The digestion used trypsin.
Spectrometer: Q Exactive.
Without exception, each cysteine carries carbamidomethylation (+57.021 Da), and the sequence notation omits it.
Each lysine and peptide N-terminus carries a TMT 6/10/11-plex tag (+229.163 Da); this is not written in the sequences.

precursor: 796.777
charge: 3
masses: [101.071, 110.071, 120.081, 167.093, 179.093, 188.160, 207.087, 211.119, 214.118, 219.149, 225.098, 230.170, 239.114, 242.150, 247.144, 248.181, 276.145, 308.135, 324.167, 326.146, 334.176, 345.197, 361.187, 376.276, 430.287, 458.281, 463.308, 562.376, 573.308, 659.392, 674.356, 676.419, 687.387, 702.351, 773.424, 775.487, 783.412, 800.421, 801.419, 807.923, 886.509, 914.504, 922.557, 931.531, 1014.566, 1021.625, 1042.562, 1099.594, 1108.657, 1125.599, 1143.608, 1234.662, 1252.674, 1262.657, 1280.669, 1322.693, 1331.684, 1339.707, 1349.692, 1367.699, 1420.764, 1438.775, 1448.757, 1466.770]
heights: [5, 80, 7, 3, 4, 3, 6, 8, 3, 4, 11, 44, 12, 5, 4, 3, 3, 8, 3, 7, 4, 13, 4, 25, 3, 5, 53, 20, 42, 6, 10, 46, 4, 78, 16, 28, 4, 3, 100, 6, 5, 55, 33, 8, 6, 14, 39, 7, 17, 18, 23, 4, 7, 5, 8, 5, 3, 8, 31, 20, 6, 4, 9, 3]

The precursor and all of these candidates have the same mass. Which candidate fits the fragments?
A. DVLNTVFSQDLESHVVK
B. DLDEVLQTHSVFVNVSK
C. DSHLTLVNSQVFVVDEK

The answer is B.

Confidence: high
Ion assignments:
mz,ion
101.071,immonium Q
110.071,immonium H
120.081,immonium F
207.087,internal HS-H2O
211.119,internal TH-CO
214.118,internal VN
219.149,internal VF-CO
225.098,internal HS
230.170,intact tag
239.114,internal TH
242.150,internal LQ
247.144,internal VF
308.135,internal THS-H2O
324.167,internal HSV
326.146,internal THS
334.176,internal SVF
345.197,b1
361.187,internal FVN
376.276,y1
430.287,a2
458.281,b2
463.308,y2
562.376,y3
573.308,b3
659.392,y4-NH3
674.356,a4
676.419,y4
702.351,b4
773.424,a5
775.487,y5
783.412,b5-H2O
801.419,b5
886.509,a6
914.504,b6
922.557,y6
1014.566,a7
1021.625,y7
1042.562,b7
1108.657,y8
1125.599,b8-H2O
1143.608,b8
1252.674,a9
1262.657,b9-H2O
1280.669,b9
1339.707,a10
1349.692,b10-H2O
1367.699,b10
1438.775,a11
1448.757,b11-H2O
1466.770,b11